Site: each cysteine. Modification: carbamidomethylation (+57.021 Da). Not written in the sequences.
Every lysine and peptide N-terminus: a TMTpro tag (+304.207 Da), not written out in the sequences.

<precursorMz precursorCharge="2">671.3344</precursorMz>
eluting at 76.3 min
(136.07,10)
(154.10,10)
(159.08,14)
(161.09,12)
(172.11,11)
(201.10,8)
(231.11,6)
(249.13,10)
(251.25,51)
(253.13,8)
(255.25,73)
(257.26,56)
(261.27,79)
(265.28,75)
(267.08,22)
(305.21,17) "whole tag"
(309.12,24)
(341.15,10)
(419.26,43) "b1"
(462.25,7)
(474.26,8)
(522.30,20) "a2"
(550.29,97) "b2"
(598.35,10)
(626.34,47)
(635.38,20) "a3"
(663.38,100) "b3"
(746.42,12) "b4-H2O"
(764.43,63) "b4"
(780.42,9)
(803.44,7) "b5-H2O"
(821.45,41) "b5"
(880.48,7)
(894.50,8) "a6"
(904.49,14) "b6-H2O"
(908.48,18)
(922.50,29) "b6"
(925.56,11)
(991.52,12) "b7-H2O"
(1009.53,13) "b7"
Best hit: NMITGTSQAD
Estimated probability: 99%
PTMs: only the fixed ones; Theoretical neutral mass: 1340.6567 Da; Explained intensity: 45%; Backbone bonds with an ion: 7 of 9; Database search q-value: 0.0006; Precursor neutral mass: 1340.654 Da; Peptide ends: one end was not made by the enzyme; Order not shown by the fragments: Q8-D10

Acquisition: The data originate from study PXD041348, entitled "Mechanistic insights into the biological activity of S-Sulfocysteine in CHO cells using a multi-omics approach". Organism: Cricetulus griseus. Recorded for this sample: run type: fraction series; strain: CHO-K1 GS; material: cells; extract: tryptic peptides, high pH reversed-phase fraction; fraction: fraction 2. Digest: trypsin. Data acquired on timsTOF Pro.